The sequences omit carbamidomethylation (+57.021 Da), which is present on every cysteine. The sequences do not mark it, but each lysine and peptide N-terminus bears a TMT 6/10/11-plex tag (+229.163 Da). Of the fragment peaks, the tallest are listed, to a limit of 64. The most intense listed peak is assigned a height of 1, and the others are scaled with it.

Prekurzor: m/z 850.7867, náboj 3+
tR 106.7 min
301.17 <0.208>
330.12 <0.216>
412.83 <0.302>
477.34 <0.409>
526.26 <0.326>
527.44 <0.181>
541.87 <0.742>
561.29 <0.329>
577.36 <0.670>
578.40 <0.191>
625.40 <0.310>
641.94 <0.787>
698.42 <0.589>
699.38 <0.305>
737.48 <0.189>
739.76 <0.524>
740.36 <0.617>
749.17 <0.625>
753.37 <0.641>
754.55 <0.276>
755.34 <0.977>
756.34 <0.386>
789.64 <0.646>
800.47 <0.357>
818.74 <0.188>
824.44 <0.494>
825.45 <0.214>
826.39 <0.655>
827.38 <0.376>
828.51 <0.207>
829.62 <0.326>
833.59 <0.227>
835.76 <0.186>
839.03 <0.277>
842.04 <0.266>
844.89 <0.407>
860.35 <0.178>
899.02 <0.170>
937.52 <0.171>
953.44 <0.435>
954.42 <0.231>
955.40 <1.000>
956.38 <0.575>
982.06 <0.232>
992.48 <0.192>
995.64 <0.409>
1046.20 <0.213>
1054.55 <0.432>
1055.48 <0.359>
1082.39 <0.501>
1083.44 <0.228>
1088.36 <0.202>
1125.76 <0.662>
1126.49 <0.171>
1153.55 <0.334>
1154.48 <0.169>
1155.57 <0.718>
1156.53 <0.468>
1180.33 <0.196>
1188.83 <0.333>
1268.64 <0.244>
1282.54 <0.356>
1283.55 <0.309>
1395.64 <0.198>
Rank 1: APQVQAEEAELTVEAGHTATLR [0.99]
Mass error: +3.7 ppm
Explained intensity: 62%
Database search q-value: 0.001
Protein match: Basement membrane-specific heparan sulfate proteoglycan core protein (HSPG2, P98160)
Residues: 3211-3232
Species: Homo sapiens
Precursor neutral mass: 2549.338 Da
Cleavage: one end was not made by the enzyme
Stretches of unproven order: P2-Q3, G16-H17, A19-L21
Fragment annotation: 301.17 is b1; 526.26 is b3; 561.29 is y5; 625.40 is b4; 698.42 is y6 or b11^2; 749.17 is b12^2; 753.37 is b5; 754.55 is b5+i; 755.34 is y7; 756.34 is y7+i; 824.44 is b6; 825.45 is b6+i; 826.39 is y8; 827.38 is y8+i; 844.89 is prec-H2O^3; 937.52 is y9-H2O; 953.44 is b7; 954.42 is b7+i; 955.40 is y9; 956.38 is y9+i; 995.64 is b17^2; 1046.20 is b18^2; 1054.55 is y10; 1055.48 is y10+i; 1082.39 is b8; 1083.44 is b8+i; 1125.76 is y21^2; 1153.55 is b9; 1154.48 is b9+i; 1155.57 is y11; 1156.53 is y11+i; 1188.83 is b21^2; 1268.64 is y12; 1282.54 is b10; 1283.55 is b10+i; 1395.64 is b11

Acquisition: The analysed material came from Homo sapiens. Digestion protease: trypsin. Spectra were acquired by CID fragmentation; the instrument was Orbitrap Fusion. Low-resolution MS/MS; allow 0.5 m/z on fragment masses.